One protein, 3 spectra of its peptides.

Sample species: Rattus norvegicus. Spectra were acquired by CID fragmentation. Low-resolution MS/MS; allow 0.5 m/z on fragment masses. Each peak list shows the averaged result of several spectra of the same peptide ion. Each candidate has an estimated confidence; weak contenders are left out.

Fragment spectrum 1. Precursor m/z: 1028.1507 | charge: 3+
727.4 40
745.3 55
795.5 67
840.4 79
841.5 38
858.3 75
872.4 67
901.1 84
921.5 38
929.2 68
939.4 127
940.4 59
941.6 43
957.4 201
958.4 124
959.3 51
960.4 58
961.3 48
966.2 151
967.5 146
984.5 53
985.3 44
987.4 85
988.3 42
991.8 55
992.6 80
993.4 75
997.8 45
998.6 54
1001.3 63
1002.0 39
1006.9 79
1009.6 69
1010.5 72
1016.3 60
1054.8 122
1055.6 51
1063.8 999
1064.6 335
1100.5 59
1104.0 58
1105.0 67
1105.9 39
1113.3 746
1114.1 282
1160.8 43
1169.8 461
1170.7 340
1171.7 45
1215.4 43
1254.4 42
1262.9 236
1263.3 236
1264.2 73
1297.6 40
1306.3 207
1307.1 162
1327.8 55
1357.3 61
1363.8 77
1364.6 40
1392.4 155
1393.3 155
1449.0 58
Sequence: GELGDSWIVPLDNLTKEDLDEEEDTHL
How sure: secure
Could also be: none
Fragment assignments:
727.4 40 unassigned
745.3 55 b7+
795.5 67 unassigned
840.4 79 b8-H2O+
841.5 38 b8-H2O+ 13C
858.3 75 b8+
872.4 67 y7+
901.1 84 y15++
921.5 38 unassigned
929.2 68 unassigned
939.4 127 b9-H2O+
940.4 59 b9-H2O+ 13C
941.6 43 unassigned
957.4 201 b9+
958.4 124 unassigned
959.3 51 unassigned
960.4 58 unassigned
961.3 48 unassigned
966.2 151 y25+++
967.5 146 unassigned
984.5 53 unassigned
985.3 44 unassigned
987.4 85 y8+
988.3 42 y8+ 13C
991.8 55 unassigned
992.6 80 unassigned
993.4 75 unassigned
997.8 45 unassigned
998.6 54 unassigned
1001.3 63 unassigned
1002.0 39 unassigned
1006.9 79 unassigned
1009.6 69 unassigned
1010.5 72 unassigned
1016.3 60 unassigned
1054.8 122 unassigned
1055.6 51 unassigned
1063.8 999 y18++
1064.6 335 unassigned
1100.5 59 y9+
1104.0 58 unassigned
1105.0 67 unassigned
1105.9 39 unassigned
1113.3 746 y19++
1114.1 282 unassigned
1160.8 43 unassigned
1169.8 461 y20++
1170.7 340 unassigned
1171.7 45 unassigned
1215.4 43 y10+
1254.4 42 unassigned
1262.9 236 y21++
1263.3 236 unassigned
1264.2 73 unassigned
1297.6 40 unassigned
1306.3 207 y22++
1307.1 162 unassigned
1327.8 55 unassigned
1357.3 61 unassigned
1363.8 77 y23++
1364.6 40 unassigned
1392.4 155 y24++
1393.3 155 unassigned
1449.0 58 unassigned

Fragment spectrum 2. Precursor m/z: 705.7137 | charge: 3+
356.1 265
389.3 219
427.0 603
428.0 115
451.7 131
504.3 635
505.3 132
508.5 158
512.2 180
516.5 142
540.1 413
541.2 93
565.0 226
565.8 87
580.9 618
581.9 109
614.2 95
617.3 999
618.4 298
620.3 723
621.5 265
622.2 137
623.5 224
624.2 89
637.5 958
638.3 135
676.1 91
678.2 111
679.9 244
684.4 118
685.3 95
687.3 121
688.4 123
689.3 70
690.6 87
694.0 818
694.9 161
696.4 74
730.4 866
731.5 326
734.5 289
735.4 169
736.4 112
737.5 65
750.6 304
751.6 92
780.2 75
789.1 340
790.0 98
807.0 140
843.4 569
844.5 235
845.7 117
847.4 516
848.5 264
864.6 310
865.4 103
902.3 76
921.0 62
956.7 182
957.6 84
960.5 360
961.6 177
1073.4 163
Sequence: C(+39.99)DPAIKPHEELLILNLTR
How sure: secure
Could also be: none
Fragment assignments:
356.1 265 b3+
389.3 219 y3+
427.0 603 b4+
428.0 115 b4+ 13C
451.7 131 b8++
504.3 635 unassigned
505.3 132 unassigned
508.5 158 unassigned
512.2 180 unassigned
516.5 142 b9++
540.1 413 b5+
541.2 93 b5+ 13C
565.0 226 unassigned
565.8 87 unassigned
580.9 618 b10++
581.9 109 unassigned
614.2 95 unassigned
617.3 999 unassigned
618.4 298 unassigned
620.3 723 unassigned
621.5 265 unassigned
622.2 137 unassigned
623.5 224 unassigned
624.2 89 unassigned
637.5 958 b11++
638.3 135 unassigned
676.1 91 y11++
678.2 111 unassigned
679.9 244 unassigned
684.4 118 unassigned
685.3 95 unassigned
687.3 121 unassigned
688.4 123 unassigned
689.3 70 unassigned
690.6 87 unassigned
694.0 818 b12++
694.9 161 unassigned
696.4 74 unassigned
730.4 866 unassigned
731.5 326 unassigned
734.5 289 unassigned
735.4 169 unassigned
736.4 112 unassigned
737.5 65 unassigned
750.6 304 b13++
751.6 92 unassigned
780.2 75 y13-NH3++
789.1 340 unassigned
790.0 98 unassigned
807.0 140 b14++
843.4 569 unassigned
844.5 235 unassigned
845.7 117 unassigned
847.4 516 unassigned
848.5 264 unassigned
864.6 310 unassigned
865.4 103 unassigned
902.3 76 b8+
921.0 62 unassigned
956.7 182 unassigned
957.6 84 unassigned
960.5 360 unassigned
961.6 177 unassigned
1073.4 163 unassigned

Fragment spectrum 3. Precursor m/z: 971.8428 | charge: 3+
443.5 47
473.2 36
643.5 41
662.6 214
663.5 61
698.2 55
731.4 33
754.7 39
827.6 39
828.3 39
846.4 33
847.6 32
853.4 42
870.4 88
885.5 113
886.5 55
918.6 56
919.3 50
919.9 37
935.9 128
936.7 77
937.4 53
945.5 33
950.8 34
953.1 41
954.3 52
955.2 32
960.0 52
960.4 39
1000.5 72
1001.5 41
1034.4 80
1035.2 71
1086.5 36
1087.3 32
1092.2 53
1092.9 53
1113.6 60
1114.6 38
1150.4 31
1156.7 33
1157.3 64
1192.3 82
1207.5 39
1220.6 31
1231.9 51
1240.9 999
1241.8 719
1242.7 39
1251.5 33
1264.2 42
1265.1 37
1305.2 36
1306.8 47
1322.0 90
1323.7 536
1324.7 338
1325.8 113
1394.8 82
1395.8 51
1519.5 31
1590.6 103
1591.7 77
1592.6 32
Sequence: ASFKPAEDSC(+57.02)ALELAPILDNQAVAVKR
How sure: secure
Could also be: none
Fragment assignments:
443.5 47 unassigned
473.2 36 y4+
643.5 41 y6+
662.6 214 y12++
663.5 61 unassigned
698.2 55 unassigned
731.4 33 b7+
754.7 39 unassigned
827.6 39 unassigned
828.3 39 b8-H2O+
846.4 33 b8+
847.6 32 unassigned
853.4 42 unassigned
870.4 88 y24+++
885.5 113 y8+
886.5 55 y8+ 13C
918.6 56 unassigned
919.3 50 unassigned
919.9 37 unassigned
935.9 128 unassigned
936.7 77 unassigned
937.4 53 unassigned
945.5 33 unassigned
950.8 34 unassigned
953.1 41 unassigned
954.3 52 unassigned
955.2 32 unassigned
960.0 52 unassigned
960.4 39 unassigned
1000.5 72 y9+
1001.5 41 y9+ 13C
1034.4 80 y19++
1035.2 71 unassigned
1086.5 36 unassigned
1087.3 32 unassigned
1092.2 53 y20++
1092.9 53 unassigned
1113.6 60 y10+
1114.6 38 y10+ 13C
1150.4 31 unassigned
1156.7 33 y21++
1157.3 64 unassigned
1192.3 82 y22++
1207.5 39 unassigned
1220.6 31 unassigned
1231.9 51 unassigned
1240.9 999 y23++
1241.8 719 unassigned
1242.7 39 unassigned
1251.5 33 unassigned
1264.2 42 unassigned
1265.1 37 unassigned
1305.2 36 unassigned
1306.8 47 unassigned
1322.0 90 unassigned
1323.7 536 y12+
1324.7 338 y12+ 13C
1325.8 113 unassigned
1394.8 82 y13+
1395.8 51 y13+ 13C
1519.5 31 unassigned
1590.6 103 b15+
1591.7 77 b15+ 13C
1592.6 32 unassigned

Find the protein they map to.
Podocalyxin (Podxl, Q9WTQ2).

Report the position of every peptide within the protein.
CDPAIKPHEELLILNLTR (273-290), ASFKPAEDSCALELAPILDNQAVAVKR (313-339), GELGDSWIVPLDNLTKEDLDEEEDTHL (459-485).

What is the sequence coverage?
Together they cover 72 out of 485 residues (15%).